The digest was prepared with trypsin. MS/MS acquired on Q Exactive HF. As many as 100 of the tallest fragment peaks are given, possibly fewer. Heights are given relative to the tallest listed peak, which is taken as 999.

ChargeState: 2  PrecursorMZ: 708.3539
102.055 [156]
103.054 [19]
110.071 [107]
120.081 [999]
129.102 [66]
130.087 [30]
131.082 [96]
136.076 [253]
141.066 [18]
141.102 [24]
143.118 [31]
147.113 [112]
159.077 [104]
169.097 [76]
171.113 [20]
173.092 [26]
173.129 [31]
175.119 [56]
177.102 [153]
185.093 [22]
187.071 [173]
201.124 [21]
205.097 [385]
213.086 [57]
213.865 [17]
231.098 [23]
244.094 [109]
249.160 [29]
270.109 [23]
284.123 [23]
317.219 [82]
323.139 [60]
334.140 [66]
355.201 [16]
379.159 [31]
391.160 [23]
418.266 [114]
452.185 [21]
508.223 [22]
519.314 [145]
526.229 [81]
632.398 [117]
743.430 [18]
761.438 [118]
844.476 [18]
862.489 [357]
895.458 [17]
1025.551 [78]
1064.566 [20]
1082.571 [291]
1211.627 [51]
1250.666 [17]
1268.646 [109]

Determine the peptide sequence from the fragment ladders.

For precursor m/z 708.3539 and charge 2+: neutral mass 1414.693 Da.

y fragments, read from the C-terminus, starting with one water and one proton (19.018):
y1 147.113: +128.095 = K
y3 317.219: +170.106 = a gap that could be A + V, or G + L/I
y4 418.266: +101.047 = T
y5 519.314: +101.048 = T
y6 632.398: +113.084 = L/I
y7 761.438: +129.040 = E
y8 862.489: +101.051 = T
y9 1025.551: +163.062 = Y
y10 1082.571: +57.020 = G
y ion 1268.646: +186.075 = a gap that could be W, or A + D, or E + G
What remains between the final y ion and the whole peptide (MH+)? 147.05 = F

Reading from the N-terminal end, the b series starts at a proton (1.007):
b2 205.097: +204.090 = a gap that could be F + G
b3 334.140: +129.043 = E
b4 391.160: +57.020 = G

From b 205.097, y 1268.646 and the neutral mass: 57.04 = G

From these steps alone: FGEGYTELTT<gap 170.106>K. Each L may be isoleucine.

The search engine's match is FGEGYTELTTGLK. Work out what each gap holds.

- GL: calculated 170.106, observed 170.106
The whole peptide comes to 1414.698 Da, against 1414.693 measured.

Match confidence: 0.99
Matched peaks: 102.055 (imm(E)), 120.081 (imm(F)), 129.102 (y1-H2O), 130.087 (y1-NH3), 131.082 (TG-CO internal), 136.076 (imm(Y)), 141.066 (TG-H2O internal), 143.118 (GL-CO internal), 147.113 (y1), 159.077 (TG internal), 171.113 (GL internal), 177.102 (a2), 187.071 (GE internal), 205.097 (b2), 213.086 (TE-H2O internal), 231.098 (TE internal), 244.094 (GEG internal), 317.219 (y3), 334.140 (b3), 391.160 (b4), 418.266 (y4), 519.314 (y5), 632.398 (y6), 743.430 (y7-H2O), 761.438 (y7), 844.476 (y8-H2O), 862.489 (y8), 1025.551 (y9), 1064.566 (y10-H2O), 1082.571 (y10), 1268.646 (y12)